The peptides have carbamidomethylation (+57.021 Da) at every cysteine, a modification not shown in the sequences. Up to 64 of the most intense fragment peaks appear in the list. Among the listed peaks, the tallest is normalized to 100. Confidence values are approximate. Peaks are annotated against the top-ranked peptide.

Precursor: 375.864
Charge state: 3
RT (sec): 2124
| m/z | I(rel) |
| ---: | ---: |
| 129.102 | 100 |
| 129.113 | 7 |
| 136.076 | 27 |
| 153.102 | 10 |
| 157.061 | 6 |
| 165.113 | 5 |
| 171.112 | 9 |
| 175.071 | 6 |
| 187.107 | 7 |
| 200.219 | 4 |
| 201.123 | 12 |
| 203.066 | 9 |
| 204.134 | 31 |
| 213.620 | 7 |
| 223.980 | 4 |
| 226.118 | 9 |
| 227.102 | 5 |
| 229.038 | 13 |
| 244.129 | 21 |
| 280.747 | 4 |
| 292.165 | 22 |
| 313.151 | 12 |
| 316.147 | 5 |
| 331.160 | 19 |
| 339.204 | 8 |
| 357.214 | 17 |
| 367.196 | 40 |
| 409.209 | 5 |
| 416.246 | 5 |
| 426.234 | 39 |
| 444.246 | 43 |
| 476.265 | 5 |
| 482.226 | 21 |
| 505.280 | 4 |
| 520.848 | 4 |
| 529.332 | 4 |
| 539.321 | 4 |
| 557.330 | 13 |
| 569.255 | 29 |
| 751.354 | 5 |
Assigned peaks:
mz,ion
204.134,y2 +KG
367.196,y3 +Y
482.226,y4 +D
569.255,y5 +S
244.129,b2 +KD
357.214,b3 +I
444.246,b4 +S
557.330,b5 +L
187.107,y2-NH3
751.354,y7-H2O
226.118,b2-H2O
227.102,b2-NH3
339.204,b3-H2O
426.234,b4-H2O
213.620,b4-H2O^2+
539.321,b5-H2O
529.332,a5
175.071,internal-SD-CO
201.123,internal-IS
203.066,internal-SD
292.165,internal-YK
136.076,imm(Y)
Putative peptide: KDISLSDYKG
Confidence: confident, 99%
Mods: none
Molecular formula: C49H80N12O18
Theoretical neutral mass: 1124.5714 Da
Intensity explained: 63%
From protein: Peroxiredoxin-1 (PRDX1, Q06830)
Position in protein: 27-36
Species: Homo sapiens
Measured neutral mass: 1124.570 Da

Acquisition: Species of origin: Homo sapiens. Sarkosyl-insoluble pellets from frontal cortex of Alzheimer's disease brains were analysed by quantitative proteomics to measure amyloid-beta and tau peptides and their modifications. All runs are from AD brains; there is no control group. Experimental condition: material: frontal cortex; clinical group: Alzheimer's disease. Enzymatic digestion was performed using Lys-N. MS instrument: Orbitrap Eclipse | fragmentation: HCD.